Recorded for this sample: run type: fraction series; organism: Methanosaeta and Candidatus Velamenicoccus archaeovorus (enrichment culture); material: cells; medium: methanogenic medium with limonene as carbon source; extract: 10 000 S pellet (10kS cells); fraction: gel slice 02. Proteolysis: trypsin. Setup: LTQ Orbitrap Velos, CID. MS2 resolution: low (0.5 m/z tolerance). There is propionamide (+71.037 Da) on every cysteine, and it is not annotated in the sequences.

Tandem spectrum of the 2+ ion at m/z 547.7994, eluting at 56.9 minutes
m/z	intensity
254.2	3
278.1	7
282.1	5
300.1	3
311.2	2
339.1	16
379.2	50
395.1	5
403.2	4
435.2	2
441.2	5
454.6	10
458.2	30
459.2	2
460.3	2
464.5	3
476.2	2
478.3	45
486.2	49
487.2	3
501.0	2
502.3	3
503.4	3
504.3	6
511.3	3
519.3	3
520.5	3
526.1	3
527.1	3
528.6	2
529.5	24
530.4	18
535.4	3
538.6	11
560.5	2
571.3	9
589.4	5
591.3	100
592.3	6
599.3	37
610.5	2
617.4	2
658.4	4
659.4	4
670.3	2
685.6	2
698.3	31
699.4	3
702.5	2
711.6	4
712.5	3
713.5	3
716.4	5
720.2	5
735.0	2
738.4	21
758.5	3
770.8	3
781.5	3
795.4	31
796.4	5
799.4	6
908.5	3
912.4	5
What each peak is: y5+ 591.3 | y3+ 379.2 | b5-H2O+ 486.2 | y4+ 478.3 | b6-H2O+ 599.3 | y7+ 795.4 | b7-H2O+ 698.3 | y6+ 738.4 | b4-H2O+ 339.1 | parent-H2O++ 538.6 | y8++ 454.6 | y2+ 278.1 | y5+ iso1 592.3 | b8-H2O+ 799.4 | b5+ 504.3 | b3-H2O+ 282.1 | y7+ iso1 796.4 | b7+ 716.4 | a6+ 589.4 | b7-H2O+ iso1 699.4 | b5-H2O+ iso1 487.2 | b3+ 300.1 | y8+ 908.5 | b6+ 617.4
Assignment: EGLGFIVTMK
Match confidence: confident
Chemical formula: C50H83N11O14S
Share of listed intensity explained: 71%
Bond coverage: 7 of 9
Measured neutral mass: 1093.584 Da